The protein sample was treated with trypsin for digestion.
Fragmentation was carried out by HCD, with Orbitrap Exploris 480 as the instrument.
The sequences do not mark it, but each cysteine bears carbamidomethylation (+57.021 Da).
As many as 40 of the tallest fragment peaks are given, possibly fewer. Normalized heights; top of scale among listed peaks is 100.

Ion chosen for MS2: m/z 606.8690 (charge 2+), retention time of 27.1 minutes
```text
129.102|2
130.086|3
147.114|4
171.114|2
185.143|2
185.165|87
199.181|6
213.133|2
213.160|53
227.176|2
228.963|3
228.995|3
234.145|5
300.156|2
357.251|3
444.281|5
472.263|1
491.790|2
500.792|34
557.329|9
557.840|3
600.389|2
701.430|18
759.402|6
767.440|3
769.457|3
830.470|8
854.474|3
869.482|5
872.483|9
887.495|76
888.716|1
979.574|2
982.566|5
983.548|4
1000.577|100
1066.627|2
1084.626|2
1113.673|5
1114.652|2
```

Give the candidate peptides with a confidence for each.
VIIGETRPLSK (confidence 0.99)

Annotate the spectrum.
129.10 = y1-H2O, 130.09 = y1-NH3, 147.11 = y1, 171.11 = int(IG), 185.17 = a2, 199.18 = int(II-CO), 213.16 = b2, 227.18 = int(II), 234.15 = y2, 300.16 = int(IGE), 444.28 = y4, 491.79 = y9-H2O++, 500.79 = y9++, 557.33 = y10++, 600.39 = y5, 701.43 = y6, 769.46 = b7, 830.47 = y7, 869.48 = y8-H2O, 887.50 = y8, 982.57 = y9-H2O, 983.55 = y9-NH3, 1000.58 = y9, 1066.63 = b10, 1113.67 = y10

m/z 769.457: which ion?
The signal at m/z 769.457 corresponds to b7, namely the first 7 residues (VIIGETR), charge 1+.

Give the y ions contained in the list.
y1, y2, y4, y5, y6, y7, y8, y9 and y10.

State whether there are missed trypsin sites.
It has none.